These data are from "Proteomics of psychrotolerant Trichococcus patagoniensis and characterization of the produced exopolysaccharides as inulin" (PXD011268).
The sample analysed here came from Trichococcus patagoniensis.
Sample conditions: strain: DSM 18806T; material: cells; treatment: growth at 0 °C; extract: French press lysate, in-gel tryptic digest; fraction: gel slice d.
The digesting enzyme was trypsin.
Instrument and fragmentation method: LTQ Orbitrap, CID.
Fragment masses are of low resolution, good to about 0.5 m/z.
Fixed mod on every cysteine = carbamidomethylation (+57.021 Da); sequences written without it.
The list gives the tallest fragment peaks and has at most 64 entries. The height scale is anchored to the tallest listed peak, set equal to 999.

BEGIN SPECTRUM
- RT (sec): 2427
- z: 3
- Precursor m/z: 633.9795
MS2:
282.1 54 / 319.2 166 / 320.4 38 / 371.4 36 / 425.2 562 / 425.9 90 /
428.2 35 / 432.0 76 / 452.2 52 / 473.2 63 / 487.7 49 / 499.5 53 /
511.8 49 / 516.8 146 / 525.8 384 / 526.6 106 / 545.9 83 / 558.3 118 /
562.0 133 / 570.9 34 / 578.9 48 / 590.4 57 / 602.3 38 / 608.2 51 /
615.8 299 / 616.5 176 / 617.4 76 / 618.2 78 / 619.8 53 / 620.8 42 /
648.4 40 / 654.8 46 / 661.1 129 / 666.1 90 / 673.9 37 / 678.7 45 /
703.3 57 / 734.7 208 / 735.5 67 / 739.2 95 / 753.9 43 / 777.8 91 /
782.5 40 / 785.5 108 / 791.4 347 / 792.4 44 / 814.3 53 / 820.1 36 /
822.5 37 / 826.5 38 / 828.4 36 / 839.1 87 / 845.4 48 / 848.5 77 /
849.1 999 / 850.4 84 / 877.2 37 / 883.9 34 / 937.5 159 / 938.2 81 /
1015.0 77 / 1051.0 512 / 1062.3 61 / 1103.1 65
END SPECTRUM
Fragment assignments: y7 at 849.1 | y7++ at 425.2 | y9++ at 545.9 | y12++ at 661.1 | y13++ at 734.7 | y14++ at 791.4 | b3 at 319.2 | b4 at 432.0 | b6 at 666.1 | b9 at 938.2 | b10++ at 525.8 | b16++ at 877.2 | b5-NH3 at 562.0
Best hit: NGFIFSSGQLPIDM(ox)ETK
Confidence in the match: 99%
PTMs: oxidation on M14 | Formula: C84H130N20O28S | Precursor mass error: +4.3 ppm | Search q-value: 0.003 | Source protein: 2-iminobutanoate/2-iminopropanoate deaminase (C8U37_10514, A0A2T5IMY2) | Order not fixed by the main ion series: N1-F3, S7-G8, P11-T16